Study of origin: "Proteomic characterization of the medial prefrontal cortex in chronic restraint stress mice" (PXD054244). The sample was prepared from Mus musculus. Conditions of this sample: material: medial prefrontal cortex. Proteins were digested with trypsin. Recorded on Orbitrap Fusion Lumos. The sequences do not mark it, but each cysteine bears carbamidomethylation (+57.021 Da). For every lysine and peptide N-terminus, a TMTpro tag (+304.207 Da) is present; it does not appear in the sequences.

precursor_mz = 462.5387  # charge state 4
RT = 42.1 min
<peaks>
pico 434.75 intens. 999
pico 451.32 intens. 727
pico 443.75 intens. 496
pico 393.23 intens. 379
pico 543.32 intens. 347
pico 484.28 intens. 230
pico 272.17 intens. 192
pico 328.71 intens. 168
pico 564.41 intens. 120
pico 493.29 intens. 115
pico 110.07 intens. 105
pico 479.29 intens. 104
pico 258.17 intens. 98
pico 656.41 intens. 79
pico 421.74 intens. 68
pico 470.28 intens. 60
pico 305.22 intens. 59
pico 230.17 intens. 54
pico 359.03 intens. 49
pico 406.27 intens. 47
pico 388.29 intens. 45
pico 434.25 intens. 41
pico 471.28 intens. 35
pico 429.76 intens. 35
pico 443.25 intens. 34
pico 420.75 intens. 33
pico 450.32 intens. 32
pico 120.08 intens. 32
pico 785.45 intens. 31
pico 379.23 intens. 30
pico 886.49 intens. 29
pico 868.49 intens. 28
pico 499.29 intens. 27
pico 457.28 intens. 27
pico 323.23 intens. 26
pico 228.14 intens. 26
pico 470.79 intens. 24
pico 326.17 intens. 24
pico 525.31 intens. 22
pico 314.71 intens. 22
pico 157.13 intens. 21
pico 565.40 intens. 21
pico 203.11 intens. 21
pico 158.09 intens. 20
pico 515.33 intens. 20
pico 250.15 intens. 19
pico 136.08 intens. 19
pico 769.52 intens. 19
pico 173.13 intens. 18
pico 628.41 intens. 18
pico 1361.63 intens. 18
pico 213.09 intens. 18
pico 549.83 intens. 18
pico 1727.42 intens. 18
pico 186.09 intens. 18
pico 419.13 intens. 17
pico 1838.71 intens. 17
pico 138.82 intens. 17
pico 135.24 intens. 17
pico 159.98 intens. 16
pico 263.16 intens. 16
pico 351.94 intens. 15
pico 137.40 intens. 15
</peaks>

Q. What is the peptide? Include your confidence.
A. THIETVINALK
Conf.: near certain, 99%

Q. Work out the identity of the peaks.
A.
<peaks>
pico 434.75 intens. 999 b_5-H2O++
pico 451.32 intens. 727 y_1+
pico 443.75 intens. 496 b_5++
pico 393.23 intens. 379 b_4++
pico 543.32 intens. 347 b_2+
pico 484.28 intens. 230 b_6-H2O++
pico 272.17 intens. 192 b_2++
pico 328.71 intens. 168 b_3++
pico 564.41 intens. 120 y_2+
pico 493.29 intens. 115 b_6++
pico 110.07 intens. 105 immonium H
pico 479.29 intens. 104 none
pico 258.17 intens. 98 none
pico 656.41 intens. 79 b_3+
pico 421.74 intens. 68 none
pico 470.28 intens. 60 none
pico 305.22 intens. 59 intact tag
pico 230.17 intens. 54 none
pico 359.03 intens. 49 none
pico 406.27 intens. 47 b_1+
pico 388.29 intens. 45 none
pico 434.25 intens. 41 none
pico 471.28 intens. 35 none
pico 429.76 intens. 35 none
pico 443.25 intens. 34 int. IETV
pico 420.75 intens. 33 none
pico 450.32 intens. 32 none
pico 120.08 intens. 32 none
pico 785.45 intens. 31 b_4+
pico 379.23 intens. 30 none
pico 886.49 intens. 29 none
pico 868.49 intens. 28 b_5-H2O+
pico 499.29 intens. 27 none
pico 457.28 intens. 27 none
pico 323.23 intens. 26 none
pico 228.14 intens. 26 int. IN
pico 470.79 intens. 24 none
pico 326.17 intens. 24 none
pico 525.31 intens. 22 b_2-H2O+
pico 314.71 intens. 22 none
pico 157.13 intens. 21 none
pico 565.40 intens. 21 none
pico 203.11 intens. 21 none
pico 158.09 intens. 20 int. NA-CO
pico 515.33 intens. 20 a_2+
pico 250.15 intens. 19 none
pico 136.08 intens. 19 none
pico 769.52 intens. 19 none
pico 173.13 intens. 18 none
pico 628.41 intens. 18 a_3+
pico 1361.63 intens. 18 none
pico 213.09 intens. 18 none
pico 549.83 intens. 18 b_7++
pico 1727.42 intens. 18 none
pico 186.09 intens. 18 int. NA
pico 419.13 intens. 17 none
pico 1838.71 intens. 17 none
pico 138.82 intens. 17 none
pico 135.24 intens. 17 none
pico 159.98 intens. 16 none
pico 263.16 intens. 16 b_2-H2O++
pico 351.94 intens. 15 none
pico 137.40 intens. 15 none
</peaks>